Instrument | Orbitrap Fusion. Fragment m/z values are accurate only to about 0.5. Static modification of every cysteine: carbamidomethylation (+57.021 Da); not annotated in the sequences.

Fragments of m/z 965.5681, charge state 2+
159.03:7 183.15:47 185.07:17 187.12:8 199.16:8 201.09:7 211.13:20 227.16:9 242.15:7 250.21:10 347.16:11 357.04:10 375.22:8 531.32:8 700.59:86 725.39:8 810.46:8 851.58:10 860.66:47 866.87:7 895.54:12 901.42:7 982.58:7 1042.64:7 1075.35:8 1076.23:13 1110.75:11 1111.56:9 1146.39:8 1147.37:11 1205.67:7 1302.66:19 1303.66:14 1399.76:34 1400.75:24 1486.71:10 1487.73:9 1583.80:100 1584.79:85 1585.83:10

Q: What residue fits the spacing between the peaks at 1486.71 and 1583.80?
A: Observed difference: 97.09. Matching residue: proline (P). Residue mass: 97.05.

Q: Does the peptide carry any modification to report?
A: Yes, the following: a heavy SILAC label on K3 and a heavy SILAC label on R18.

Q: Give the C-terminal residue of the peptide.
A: R, arginine.

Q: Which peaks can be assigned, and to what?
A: 185.07 -> y1, 242.15 -> y2, 895.54 -> y9, 1042.64 -> y10, 1302.66 -> y12, 1399.76 -> y13, 700.59 -> y13^2, 1486.71 -> y14, 1583.80 -> y15, 860.66 -> y16^2, 211.13 -> b2, 347.16 -> b3, 531.32 -> b5, 851.58 -> y16-18^2, 183.15 -> a2, 1303.66 -> y12 isotope, 1400.75 -> y13 isotope, 1487.73 -> y14 isotope, 1584.79 -> y15 isotope

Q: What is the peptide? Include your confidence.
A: PIK[Label:13C(6)15N(2)]PSPPYFGLLLASVGR[Label:13C(6)15N(4)]
Posterior probability: 0.99

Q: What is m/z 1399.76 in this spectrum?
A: m/z 1399.76, ion y13, the last 13 residues (PPYFGLLLASVGR), charge 1+.

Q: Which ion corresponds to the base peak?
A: What appears at m/z 1583.80 is y15, namely the last 15 residues (PSPPYFGLLLASVGR), charge 1+.

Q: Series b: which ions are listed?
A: b2, b3 and b5.